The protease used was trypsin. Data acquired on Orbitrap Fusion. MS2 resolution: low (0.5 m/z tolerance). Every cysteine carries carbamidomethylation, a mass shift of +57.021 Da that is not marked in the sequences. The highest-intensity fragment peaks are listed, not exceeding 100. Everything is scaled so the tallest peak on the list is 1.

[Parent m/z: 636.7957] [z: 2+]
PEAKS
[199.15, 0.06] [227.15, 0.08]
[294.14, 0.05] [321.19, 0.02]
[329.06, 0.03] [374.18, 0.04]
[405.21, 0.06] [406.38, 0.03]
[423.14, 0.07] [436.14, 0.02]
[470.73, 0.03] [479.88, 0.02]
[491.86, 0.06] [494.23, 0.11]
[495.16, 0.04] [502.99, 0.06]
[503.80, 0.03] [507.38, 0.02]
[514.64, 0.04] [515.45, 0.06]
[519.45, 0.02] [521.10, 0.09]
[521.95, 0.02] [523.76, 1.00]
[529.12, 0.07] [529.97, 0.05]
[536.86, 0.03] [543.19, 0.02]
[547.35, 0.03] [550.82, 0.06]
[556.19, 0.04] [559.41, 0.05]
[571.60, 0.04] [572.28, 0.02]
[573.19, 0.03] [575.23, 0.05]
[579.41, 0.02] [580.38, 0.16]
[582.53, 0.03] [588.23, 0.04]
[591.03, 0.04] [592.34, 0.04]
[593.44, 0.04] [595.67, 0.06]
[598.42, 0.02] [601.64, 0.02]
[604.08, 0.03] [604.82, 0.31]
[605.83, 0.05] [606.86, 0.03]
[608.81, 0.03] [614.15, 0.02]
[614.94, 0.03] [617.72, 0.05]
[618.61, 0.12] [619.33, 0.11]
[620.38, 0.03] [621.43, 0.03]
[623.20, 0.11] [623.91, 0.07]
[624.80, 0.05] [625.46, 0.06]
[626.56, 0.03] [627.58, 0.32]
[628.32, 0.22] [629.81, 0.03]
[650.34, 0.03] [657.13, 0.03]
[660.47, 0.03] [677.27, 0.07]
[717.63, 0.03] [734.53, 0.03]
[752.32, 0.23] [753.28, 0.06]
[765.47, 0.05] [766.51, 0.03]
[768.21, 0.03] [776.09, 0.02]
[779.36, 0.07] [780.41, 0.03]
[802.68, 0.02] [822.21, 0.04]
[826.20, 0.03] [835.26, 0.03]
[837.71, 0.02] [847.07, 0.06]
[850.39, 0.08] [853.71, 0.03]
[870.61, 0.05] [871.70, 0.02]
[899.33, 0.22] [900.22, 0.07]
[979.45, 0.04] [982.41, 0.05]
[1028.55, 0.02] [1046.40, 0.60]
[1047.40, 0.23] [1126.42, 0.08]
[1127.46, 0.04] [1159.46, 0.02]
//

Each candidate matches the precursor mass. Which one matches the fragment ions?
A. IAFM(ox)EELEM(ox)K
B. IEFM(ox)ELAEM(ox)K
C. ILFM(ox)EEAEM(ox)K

C

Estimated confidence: confident, 99%
Peak identities: a2 (199.15), b2 (227.15), y2 (294.14), b3 (374.18), y3-H2O (405.21), y3 (423.14), y4 (494.23), y4 isotope (495.16), b4 (521.10), b4 isotope (521.95), y8²⁺ (523.76), y9²⁺ (580.38), y5 (623.20), precursor-H2O²⁺ (627.58), b5 (650.34), y6 (752.32), y6 isotope (753.28), b6 (779.36), b6 isotope (780.41), b7 (850.39), y7 (899.33), y7 isotope (900.22), b8 (979.45), y8 (1046.40), y8 isotope (1047.40), b9 (1126.42), b9 isotope (1127.46), y9 (1159.46)